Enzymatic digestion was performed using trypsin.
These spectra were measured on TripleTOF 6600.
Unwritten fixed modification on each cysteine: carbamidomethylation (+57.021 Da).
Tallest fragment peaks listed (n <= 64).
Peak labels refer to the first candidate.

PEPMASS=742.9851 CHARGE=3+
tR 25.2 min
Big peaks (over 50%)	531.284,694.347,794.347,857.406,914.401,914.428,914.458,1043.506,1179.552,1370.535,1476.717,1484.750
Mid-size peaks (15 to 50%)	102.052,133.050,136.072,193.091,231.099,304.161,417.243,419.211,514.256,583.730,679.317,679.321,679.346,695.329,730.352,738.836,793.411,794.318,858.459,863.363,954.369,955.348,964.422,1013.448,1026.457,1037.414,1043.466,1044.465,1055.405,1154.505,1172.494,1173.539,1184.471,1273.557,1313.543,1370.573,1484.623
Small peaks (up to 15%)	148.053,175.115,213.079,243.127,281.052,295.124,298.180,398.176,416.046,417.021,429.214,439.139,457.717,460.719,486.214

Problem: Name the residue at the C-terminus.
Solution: R, arginine.

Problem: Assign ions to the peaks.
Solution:
175.12 → y1
304.16 → y2
417.24 → y3
531.28 → y4
694.35 → y5
857.41 → y6
429.21 → y6^2
914.43 → y7
457.72 → y7^2
1043.47 → y8
1172.49 → y9
1273.56 → y10
419.21 → b3
679.32 → b5
794.35 → b6
954.37 → b7
1055.41 → b8
1184.47 → b9
1313.54 → b10
1370.54 → b11
514.26 → y4-NH3
1026.46 → y8-NH3
1154.51 → y9-H2O
730.35 → b6-CH4SO
1037.41 → b8-H2O
583.73 → b9-H2O^2
231.10 → internal-TE
102.05 → imm(E)
136.07 → imm(Y)

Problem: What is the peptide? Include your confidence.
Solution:
1) RFDLM(ox)DCTEEGYYNIER (99%)

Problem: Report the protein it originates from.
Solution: Glutathione S-transferase protein (X801_07678, A0A1S8WPV2), residues 83 to 99; number of other genes with the same peptide: 2.